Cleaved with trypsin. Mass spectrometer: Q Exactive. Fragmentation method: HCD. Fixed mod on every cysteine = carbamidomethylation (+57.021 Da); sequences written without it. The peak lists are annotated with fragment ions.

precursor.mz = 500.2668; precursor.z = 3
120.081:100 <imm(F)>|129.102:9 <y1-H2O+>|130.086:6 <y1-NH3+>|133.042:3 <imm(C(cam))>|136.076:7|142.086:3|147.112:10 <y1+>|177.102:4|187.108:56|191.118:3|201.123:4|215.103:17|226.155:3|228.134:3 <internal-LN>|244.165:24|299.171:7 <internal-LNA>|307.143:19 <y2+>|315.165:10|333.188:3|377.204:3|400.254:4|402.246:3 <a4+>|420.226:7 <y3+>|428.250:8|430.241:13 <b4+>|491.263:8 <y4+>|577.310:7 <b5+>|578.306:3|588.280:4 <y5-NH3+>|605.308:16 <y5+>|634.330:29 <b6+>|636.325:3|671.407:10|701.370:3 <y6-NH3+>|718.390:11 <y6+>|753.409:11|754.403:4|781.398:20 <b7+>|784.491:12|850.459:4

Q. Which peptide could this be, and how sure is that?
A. RTTAFGFLNALCK
Posterior probability: 0.99
Next best: none found

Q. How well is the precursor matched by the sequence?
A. Since the calculated m/z is 500.2660, the error works out to +1.6 ppm.